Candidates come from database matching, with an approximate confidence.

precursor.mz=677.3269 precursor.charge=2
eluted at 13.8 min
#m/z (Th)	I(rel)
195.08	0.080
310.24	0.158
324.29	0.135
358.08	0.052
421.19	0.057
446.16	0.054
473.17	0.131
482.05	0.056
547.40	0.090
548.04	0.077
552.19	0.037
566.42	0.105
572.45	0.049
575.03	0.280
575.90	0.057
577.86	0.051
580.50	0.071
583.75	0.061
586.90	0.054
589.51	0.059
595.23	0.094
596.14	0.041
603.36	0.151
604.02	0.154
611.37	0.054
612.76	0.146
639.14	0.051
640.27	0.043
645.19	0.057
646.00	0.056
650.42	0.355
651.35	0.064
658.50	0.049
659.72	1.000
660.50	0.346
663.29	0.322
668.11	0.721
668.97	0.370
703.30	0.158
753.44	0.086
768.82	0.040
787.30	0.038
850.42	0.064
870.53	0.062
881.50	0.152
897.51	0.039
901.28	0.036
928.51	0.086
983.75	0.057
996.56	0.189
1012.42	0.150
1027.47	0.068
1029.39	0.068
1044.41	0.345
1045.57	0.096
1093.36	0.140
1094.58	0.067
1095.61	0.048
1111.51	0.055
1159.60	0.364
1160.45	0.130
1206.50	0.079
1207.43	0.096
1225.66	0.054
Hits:
- GHYDKNSIEYK [99%]
Modifications: none; Elemental formula: C60H88N16O20; Precursor mass error: +2.3 ppm; Explained intensity: 34%; Bonds covered: 7 of 10; Protein match: Large ribosomal subunit protein uL3 (rplC, A0A1F2PKG9); Residues: 67-77; Neutral mass: 1352.639 Da
Explained peaks: {"y2": 310.24, "y4": 552.19, "y6": 753.44, "y7": 881.50, "y8": 996.56, "y9": 1159.60, "y9^2+": 580.50, "b2": 195.08, "b3": 358.08, "b4": 473.17, "b9": 1044.41, "b10": 1207.43, "y3-H2O": 421.19, "b8-H2O": 897.51, "b9-NH3": 1027.47, "precursor-H2O^2+": 668.11, "b9 isotope": 1045.57, "y9 isotope": 1160.45}

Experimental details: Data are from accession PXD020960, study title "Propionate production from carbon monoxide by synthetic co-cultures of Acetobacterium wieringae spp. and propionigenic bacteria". The study's record names Acetobacterium wieringae and Anaerotignum neopropionicum DSM 3847. Cell pellets lysed in SDS buffer with sonication; 60 µg protein run shortly on SDS-PAGE, lane cut into four slices, reduced, alkylated, in-gel trypsin digested, C18 cleanup; nanoLC C18 reversed phase, LTQ-Orbitrap XL positive mode, data-dependent CID MS/MS, label-free quantitation. The sample: strain: Acetobacterium wieringae strain JM + Anaerotignum neopropionicum DSM 3847; material: cell pellet; treatment: carbon monoxide with 20 mM acetate; medium: basal medium with 1 mM formate, 0.1 g/L yeast extract, 20 mM acetate, CO/N2/CO2 (50:30:20) headspace; time: day 15; extract: SDS lysate, in-gel trypsin digest; fraction: gel slice 3. The protease here was trypsin. These are CID spectra. Fragment m/z values are accurate only to about 0.5.